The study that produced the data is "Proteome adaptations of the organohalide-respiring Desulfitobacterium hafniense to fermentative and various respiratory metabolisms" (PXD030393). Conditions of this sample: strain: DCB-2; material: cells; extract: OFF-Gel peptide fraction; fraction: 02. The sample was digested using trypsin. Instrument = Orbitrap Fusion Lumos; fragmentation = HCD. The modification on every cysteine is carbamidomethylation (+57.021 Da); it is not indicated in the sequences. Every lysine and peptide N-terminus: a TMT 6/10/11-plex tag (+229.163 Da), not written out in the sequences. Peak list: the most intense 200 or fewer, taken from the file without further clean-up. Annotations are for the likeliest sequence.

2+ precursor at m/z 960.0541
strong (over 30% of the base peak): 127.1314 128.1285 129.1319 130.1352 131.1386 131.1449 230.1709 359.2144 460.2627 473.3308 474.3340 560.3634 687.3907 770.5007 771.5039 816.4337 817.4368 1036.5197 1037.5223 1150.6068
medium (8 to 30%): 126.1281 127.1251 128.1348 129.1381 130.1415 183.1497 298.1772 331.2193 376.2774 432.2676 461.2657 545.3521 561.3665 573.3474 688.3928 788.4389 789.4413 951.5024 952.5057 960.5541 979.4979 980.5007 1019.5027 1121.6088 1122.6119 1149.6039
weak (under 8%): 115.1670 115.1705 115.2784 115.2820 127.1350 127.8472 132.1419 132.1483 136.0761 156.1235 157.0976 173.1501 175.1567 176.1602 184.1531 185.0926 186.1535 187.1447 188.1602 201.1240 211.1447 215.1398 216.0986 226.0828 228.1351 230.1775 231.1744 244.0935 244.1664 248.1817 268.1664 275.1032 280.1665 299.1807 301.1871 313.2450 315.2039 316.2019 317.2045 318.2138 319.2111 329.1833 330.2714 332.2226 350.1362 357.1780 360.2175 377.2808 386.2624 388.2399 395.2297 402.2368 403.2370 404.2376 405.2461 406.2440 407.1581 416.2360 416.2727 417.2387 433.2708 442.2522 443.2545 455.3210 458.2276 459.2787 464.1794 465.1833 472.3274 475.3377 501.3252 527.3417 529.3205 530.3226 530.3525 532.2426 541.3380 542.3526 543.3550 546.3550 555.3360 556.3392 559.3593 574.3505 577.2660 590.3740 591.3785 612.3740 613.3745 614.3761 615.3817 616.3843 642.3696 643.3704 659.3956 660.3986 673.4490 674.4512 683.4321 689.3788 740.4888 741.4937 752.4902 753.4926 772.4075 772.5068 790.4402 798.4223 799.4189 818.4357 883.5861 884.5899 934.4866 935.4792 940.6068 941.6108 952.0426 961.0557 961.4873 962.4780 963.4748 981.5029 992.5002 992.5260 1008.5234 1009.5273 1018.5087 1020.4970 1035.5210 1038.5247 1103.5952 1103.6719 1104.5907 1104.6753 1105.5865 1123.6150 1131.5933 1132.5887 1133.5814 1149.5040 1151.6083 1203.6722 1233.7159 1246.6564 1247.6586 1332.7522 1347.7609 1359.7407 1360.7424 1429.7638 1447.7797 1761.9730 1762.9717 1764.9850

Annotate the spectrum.
y1 +K 376.2774
y2 +P 473.3308
y3 +S 560.3634
y4 +I 673.4490
y5 +P 770.5007
y6 +I 883.5861
y7 +G 940.6068
y8 +Y 1103.6719
b1 +E 359.2144
b2 +T 460.2627
b3 +L 573.3474
b4 +N 687.3907
b5 +E 816.4337
b6 +Y 979.4979
b7 +G 1036.5197
b8 +I 1149.6039
b9 +P 1246.6564
b10 +I 1359.7407
y2-H2O 455.3210
y3-H2O 542.3526
y5-H2O 752.4902
b2-H2O 442.2522
b3-H2O 555.3360
b5-H2O 798.4223
b6-NH3 962.4780
b7-H2O 1018.5087
b8-H2O 1131.5933
a1 331.2193
a2 432.2676
a3 545.3521
a4 659.3956
a5 788.4389
a6 951.5024
a7 1008.5234
a8 1121.6088
int SP-CO 157.0976
int IP-CO 183.1497
int SP 185.0926
int TL-CO 187.1447
int IS 201.1240
int IP 211.1447
int TL 215.1398
int NE-CO 216.0986
int NE-H2O 226.0828
int LN 228.1351
int NE 244.0935
int GIP 268.1664
int PIS-H2O 280.1665
int PIS 298.1772
int TLN 329.1833
int EYG 350.1362
int LNE 357.1780
int PISP 395.2297
int NEY 407.1581
int TLNE 458.2276
int NEYG 464.1794
imm. Y 136.0761
tag ion 230.1709
reporter ion 126.1281
reporter ion 127.1251
reporter ion 127.1314
reporter ion 127.1350
reporter ion 128.1285
reporter ion 128.1348
reporter ion 129.1319
reporter ion 129.1381
reporter ion 130.1352
reporter ion 130.1415
reporter ion 131.1386
reporter ion 131.1449
reporter ion isotope 132.1419
reporter ion isotope 132.1483
int IP-CO isotope 184.1531
tag ion isotope 231.1744
int PIS isotope 299.1807
a1 isotope 332.2226
b1 isotope 360.2175
y1 isotope 377.2808
a2 isotope 433.2708
b2-H2O isotope 443.2545
b2 isotope 461.2657
int NEYG isotope 465.1833
y2 isotope 474.3340
y2 2nd isotope 475.3377
y3-H2O isotope 543.3550
a3 isotope 546.3550
b3-H2O isotope 556.3392
y3 isotope 561.3665
b3 isotope 574.3505
a4 isotope 660.3986
y4 isotope 674.4512
b4 isotope 688.3928
y5-H2O isotope 753.4926
y5 isotope 771.5039
y5 2nd isotope 772.5068
a5 isotope 789.4413
a5 2nd isotope 790.4402
b5-H2O isotope 799.4189
b5 isotope 817.4368
b5 2nd isotope 818.4357
y6 isotope 884.5899
y7 isotope 941.6108
a6 isotope 952.5057
b6-NH3 isotope 963.4748
b6 isotope 980.5007
b6 2nd isotope 981.5029
a7 isotope 1009.5273
b7 isotope 1037.5223
b7 2nd isotope 1038.5247
a8 isotope 1122.6119
a8 2nd isotope 1123.6150
b9 isotope 1247.6586

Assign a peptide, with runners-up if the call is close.
1. ETLNEYGIPISPK | 99%

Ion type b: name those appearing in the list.
b1, b2, b3, b4, b5, b6, b7, b8, b9 and b10.